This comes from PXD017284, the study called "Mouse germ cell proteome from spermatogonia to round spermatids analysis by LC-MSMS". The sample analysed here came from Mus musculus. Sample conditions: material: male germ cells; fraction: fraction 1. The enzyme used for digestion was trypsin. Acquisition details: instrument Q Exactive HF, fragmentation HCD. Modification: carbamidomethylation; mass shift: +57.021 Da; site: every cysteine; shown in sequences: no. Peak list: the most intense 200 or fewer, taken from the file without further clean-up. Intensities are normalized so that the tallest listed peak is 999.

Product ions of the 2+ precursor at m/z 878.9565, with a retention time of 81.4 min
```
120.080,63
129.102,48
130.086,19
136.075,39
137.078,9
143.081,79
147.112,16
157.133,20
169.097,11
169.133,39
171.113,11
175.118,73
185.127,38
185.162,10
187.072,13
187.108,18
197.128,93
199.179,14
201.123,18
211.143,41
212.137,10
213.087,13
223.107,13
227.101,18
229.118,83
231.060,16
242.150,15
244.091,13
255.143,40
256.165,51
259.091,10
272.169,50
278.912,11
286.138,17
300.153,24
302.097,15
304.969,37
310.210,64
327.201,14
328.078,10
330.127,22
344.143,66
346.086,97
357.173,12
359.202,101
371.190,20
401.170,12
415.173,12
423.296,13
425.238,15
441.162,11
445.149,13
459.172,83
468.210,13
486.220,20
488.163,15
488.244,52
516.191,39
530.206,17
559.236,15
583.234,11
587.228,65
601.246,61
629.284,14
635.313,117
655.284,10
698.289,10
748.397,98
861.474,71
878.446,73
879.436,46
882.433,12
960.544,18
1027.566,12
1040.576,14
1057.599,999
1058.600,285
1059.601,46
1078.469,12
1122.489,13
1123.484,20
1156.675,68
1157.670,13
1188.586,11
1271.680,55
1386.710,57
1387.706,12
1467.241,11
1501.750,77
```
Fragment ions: 175.118 is y1, 272.169 is y2, 359.202 is y3, 488.244 is y4, 635.313 is y5, 748.397 is y6, 861.474 is y7, 960.544 is y8, 1057.599 is y9, 1156.675 is y10, 1271.680 is y11, 1386.710 is y12, 1501.750 is y13, 143.081 is b2, 256.165 is b3, 371.190 is b4, 486.220 is b5, 601.246 is b6, 255.143 is y2-NH3, 1040.576 is y9-NH3, 468.210 is b5-H2O, 583.234 is b6-H2O, 157.133 is internal-AL-CO, 169.133 is internal-VP-CO, 185.127 is internal-AL, 197.128 is internal-VP, 201.123 is internal-LD-CO, 229.118 is internal-LD, 231.060 is internal-DD, 300.153 is internal-ALD, 310.210 is internal-PVL, 330.127 is internal-DDV, 344.143 is internal-LDD, 346.086 is internal-DDD, 423.296 is internal-PVLL, 459.172 is internal-LDDD, 120.080 is imm. F, 1058.600 is y9 isotope, 1059.601 is y9 2nd isotope, 1157.670 is y10 isotope, 1387.706 is y12 isotope
Rank 1: AALDDDVPVLLFESPR
Estimated confidence: firm
Mods: none; Share of listed intensity explained: 78%; Bond coverage: 14 of 15; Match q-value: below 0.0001; Taxon: Mus musculus